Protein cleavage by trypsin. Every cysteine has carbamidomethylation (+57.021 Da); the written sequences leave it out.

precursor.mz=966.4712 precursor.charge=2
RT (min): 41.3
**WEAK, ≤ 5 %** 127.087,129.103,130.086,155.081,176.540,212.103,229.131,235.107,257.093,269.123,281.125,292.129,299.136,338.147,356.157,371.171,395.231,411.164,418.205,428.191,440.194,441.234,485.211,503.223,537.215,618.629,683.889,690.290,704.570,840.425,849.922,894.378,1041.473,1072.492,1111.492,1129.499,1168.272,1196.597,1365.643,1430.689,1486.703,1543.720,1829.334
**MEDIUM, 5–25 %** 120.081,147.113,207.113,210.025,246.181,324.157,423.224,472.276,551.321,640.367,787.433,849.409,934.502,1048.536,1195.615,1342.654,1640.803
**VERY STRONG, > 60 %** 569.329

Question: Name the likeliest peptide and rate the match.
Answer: SFGPGGSFFNFFAPPEVK
How sure: 0.99

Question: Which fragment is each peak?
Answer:
147.113	y1
246.181	y2
472.276	y4
569.329	y5
640.367	y6
787.433	y7
934.502	y8
1048.536	y9
1195.615	y10
1640.803	y15
849.409	y16++
235.107	b2
292.129	b3
503.223	b6
129.103	y1-H2O
130.086	y1-NH3
551.321	y5-H2O
371.171	b4-H2O
428.191	b5-H2O
485.211	b6-H2O
207.113	a2
127.087	internal GP-CO
155.081	internal GP
212.103	internal GPG
269.123	internal GPGG
299.136	internal PGGS
324.157	internal PPE
423.224	internal PPEV
120.081	imm. F

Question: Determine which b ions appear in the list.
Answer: b2, b3 and b6.